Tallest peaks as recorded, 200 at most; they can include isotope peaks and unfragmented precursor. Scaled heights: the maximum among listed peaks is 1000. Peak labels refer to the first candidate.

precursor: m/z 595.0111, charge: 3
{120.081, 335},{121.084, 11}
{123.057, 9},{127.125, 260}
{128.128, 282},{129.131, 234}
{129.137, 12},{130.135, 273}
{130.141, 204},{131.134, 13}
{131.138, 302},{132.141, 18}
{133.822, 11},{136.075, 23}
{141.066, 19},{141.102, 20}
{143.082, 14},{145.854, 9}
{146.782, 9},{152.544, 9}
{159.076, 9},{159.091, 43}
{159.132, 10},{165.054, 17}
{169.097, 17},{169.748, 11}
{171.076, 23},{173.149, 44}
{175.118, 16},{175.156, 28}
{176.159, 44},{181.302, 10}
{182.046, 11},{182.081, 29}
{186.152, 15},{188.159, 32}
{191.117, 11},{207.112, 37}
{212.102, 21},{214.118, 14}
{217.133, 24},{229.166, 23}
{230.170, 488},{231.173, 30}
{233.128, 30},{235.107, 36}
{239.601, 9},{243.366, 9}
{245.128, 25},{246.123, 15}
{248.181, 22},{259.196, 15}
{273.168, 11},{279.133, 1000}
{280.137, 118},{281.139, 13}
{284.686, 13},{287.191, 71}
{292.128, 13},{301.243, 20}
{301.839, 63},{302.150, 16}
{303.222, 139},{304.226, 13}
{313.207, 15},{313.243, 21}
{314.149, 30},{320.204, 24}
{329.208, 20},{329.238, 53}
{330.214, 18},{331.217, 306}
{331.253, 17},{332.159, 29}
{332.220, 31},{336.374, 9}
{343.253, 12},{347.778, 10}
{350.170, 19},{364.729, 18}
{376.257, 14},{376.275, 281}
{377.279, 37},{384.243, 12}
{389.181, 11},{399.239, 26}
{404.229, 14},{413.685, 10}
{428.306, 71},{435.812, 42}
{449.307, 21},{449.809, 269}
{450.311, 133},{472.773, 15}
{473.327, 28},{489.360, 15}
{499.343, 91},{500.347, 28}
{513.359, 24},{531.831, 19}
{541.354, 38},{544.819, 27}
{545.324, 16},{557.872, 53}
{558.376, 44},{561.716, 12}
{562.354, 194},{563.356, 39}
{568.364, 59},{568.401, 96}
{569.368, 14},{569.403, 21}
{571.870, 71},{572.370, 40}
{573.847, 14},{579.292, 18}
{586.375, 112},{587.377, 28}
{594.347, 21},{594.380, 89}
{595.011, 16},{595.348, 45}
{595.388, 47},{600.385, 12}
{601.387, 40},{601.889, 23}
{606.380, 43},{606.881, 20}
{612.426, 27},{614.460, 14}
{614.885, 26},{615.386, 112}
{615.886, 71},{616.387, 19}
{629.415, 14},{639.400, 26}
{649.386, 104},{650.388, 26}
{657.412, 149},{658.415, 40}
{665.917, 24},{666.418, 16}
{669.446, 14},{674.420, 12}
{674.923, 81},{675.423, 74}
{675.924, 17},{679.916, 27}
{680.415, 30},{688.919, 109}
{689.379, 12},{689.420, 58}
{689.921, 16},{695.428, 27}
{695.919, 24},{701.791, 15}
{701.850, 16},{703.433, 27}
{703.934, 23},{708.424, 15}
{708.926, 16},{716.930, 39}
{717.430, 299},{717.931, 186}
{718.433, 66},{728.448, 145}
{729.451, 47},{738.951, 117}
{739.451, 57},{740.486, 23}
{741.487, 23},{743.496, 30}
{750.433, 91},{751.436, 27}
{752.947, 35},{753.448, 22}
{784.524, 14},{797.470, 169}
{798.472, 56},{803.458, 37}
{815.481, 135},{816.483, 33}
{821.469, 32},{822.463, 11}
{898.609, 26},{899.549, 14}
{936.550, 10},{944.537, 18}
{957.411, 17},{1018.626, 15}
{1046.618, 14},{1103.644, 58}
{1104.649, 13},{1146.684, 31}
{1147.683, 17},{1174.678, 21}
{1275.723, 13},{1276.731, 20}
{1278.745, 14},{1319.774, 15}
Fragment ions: y1 (182.08), y2 (279.13), y3 (350.17), b1 (331.22), b3 (541.35), b4 (898.61), b4^2 (449.81), b6^2 (571.87), b7^2 (615.39), b8^2 (688.92), b9^2 (717.43), b10^2 (752.95), y3-H2O (332.16), y4-H2O (389.18), b7-H2O^2 (606.38), b8-H2O^2 (679.92), b9-H2O^2 (708.42), a1 (303.22), a3 (513.36), precursor^3 (595.01), internal AP-CO (141.10), internal AP (169.10), internal FS-CO (207.11), internal PF-CO (217.13), internal FS (235.11), internal PF (245.13), internal SFG (292.13), internal PLK[TMT6plex] (568.40), internal K[TMT6plex]PFS (689.42), internal PLK[TMT6plex]PFS (899.55), F immonium (120.08), Y immonium (136.08), cleaved tag (230.17), reporter ion (127.13), reporter ion (128.13), reporter ion (129.13), reporter ion (129.14), reporter ion (130.14), reporter ion (130.14), reporter ion (131.13), reporter ion (131.14), F immonium isotope (121.08), reporter ion isotope (132.14), cleaved tag isotope (231.17), y2 isotope (280.14), y2 2nd isotope (281.14), a1 isotope (304.23), b1 isotope (332.22), b4^2 isotope (450.31), internal PLK[TMT6plex] isotope (569.40), b6^2 isotope (572.37), b7-H2O^2 isotope (606.88), b7^2 isotope (615.89), b7^2 2nd isotope (616.39), b8-H2O^2 isotope (680.42), b9-H2O^2 isotope (708.93), b9^2 isotope (717.93), b9^2 2nd isotope (718.43), b10^2 isotope (753.45)
Matches:
  [TMT6plex]-TPLK[TMT6plex]PFSFGAPY (99%)
Theoretical neutral mass: 1782.0122 Da
Share of listed intensity explained: 56%
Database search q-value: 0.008
Cleavage: one end was not made by the enzyme

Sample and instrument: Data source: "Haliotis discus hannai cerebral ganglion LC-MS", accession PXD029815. Biological source: Haliotis discus hannai. Sample details: run type: fraction series; material: cerebral ganglion; time of day: 00:00 (group D) and 12:00 (group L) mixed in TMT set. Protein cleavage by trypsin. Spectra from LTQ FT, fragmentation method HCD.